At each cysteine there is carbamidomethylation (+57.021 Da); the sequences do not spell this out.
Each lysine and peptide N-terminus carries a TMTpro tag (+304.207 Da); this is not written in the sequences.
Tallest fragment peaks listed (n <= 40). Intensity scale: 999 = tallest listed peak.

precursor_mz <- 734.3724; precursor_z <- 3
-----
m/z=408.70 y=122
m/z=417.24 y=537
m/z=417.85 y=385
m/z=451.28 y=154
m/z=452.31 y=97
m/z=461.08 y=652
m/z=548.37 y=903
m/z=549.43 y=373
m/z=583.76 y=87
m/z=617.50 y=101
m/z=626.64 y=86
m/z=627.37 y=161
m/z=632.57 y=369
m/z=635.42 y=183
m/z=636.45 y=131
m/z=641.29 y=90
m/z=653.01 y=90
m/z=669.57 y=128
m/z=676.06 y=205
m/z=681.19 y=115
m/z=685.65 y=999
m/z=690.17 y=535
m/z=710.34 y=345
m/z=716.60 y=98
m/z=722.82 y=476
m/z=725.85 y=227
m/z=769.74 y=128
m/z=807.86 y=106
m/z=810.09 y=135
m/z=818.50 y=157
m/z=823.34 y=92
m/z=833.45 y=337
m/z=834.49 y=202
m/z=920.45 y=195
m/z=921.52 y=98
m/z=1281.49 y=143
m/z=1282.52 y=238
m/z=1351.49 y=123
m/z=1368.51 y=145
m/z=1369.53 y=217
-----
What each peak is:
y1: 451.28
y2: 548.37
y3: 635.42
y5: 833.45
y5++: 417.24
y6: 920.45
y9++: 681.19
b8: 1281.49
b8++: 641.29
b9: 1368.51
y8-H3PO4++: 583.76
y10-H3PO4++ or b9-H2O++: 676.06
y13-H3PO4++ or b12-H2O++: 818.50
y2 13C: 549.43
y5 13C: 834.49
y6 13C: 921.52
Likeliest peptide: YSPTSPT(+79.97)YSPTSPK, tentative or YSPTS(+79.97)PTYSPTSPK, doubtful or YSPTSPTY(+79.97)SPTSPK, doubtful
Protein: DNA-directed RNA polymerase II subunit RPB1 (Polr2a, P08775)
Protein's organism: Mus musculus

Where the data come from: Organism: Mus musculus. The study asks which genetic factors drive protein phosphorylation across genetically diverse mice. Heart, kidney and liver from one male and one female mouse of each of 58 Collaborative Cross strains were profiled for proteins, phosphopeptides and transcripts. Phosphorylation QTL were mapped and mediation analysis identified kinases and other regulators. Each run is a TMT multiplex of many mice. Recorded for this sample: strain: Collaborative Cross strains (mixed in multiplex); material: kidney; treatment: fasted 6 hours; extract: Fe-NTA phosphopeptide enrichment; multiplexed samples: male and female mice of 58 Collaborative Cross strains plus pooled reference. Digest: Lys-C. Ions fragmented via CID. Expect fragment mass errors of up to 0.5 m/z.